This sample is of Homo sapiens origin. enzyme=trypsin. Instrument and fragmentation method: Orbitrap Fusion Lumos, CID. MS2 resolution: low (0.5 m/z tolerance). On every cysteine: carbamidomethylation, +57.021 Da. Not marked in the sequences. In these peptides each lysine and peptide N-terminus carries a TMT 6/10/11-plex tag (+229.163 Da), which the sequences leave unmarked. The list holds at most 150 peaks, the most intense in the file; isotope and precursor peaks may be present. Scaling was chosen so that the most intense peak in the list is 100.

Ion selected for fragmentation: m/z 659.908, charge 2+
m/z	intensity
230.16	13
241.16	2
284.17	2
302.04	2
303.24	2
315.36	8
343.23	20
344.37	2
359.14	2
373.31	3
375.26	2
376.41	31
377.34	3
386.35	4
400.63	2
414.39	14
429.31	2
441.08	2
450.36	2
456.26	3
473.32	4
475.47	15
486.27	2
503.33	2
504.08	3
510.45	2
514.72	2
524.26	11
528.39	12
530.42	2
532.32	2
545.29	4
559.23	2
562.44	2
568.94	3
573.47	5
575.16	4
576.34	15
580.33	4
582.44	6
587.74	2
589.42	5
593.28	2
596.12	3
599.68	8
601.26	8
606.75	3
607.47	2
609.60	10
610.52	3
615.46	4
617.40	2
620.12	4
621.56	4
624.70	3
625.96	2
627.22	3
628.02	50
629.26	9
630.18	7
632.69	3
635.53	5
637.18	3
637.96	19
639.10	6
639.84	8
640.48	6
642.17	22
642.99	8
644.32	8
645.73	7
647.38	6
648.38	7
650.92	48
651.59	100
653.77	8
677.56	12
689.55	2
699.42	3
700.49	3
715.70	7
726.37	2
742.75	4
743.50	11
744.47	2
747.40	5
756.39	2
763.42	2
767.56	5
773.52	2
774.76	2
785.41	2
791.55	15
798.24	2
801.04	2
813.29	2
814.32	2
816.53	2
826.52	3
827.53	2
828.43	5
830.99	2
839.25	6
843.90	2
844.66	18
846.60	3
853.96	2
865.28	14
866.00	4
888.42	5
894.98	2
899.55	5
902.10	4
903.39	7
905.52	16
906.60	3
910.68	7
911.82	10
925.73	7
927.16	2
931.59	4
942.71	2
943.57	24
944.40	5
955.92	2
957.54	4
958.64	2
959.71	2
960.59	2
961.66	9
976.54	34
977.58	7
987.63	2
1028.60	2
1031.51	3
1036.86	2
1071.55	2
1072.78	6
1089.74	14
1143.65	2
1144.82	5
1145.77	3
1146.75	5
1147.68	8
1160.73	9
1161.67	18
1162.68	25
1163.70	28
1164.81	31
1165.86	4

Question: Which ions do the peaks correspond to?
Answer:
376.41  y1 +K
475.47  y2 +V
576.34  y3 +T
677.56  y4 +T
791.55  y5 +N
905.52  y6 +N
976.54  y7 +A
343.23  b1 +L
414.39  b2 +A
528.39  b3 +N
743.50  b5 +NT
844.66  b6 +T
943.57  b7 +V
773.52  y5-H2O
826.52  b6-H2O
315.36  a1
386.35  a2
650.92  p-H2O²⁺
377.34  y1 13C
744.47  b5 13C
906.60  y6 13C
944.40  b7 13C
977.58  y7 13C

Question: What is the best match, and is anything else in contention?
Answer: LANNTTVK (prob. 99%)

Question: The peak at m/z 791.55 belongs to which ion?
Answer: Ion: y5. m/z: 791.55. Corresponds to the last 5 residues (NTTVK), charge 1+.

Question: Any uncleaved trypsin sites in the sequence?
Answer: Zero.

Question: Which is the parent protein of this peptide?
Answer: Zinc finger protein 532 (ZNF532, Q9HCE3), residues 470 to 477.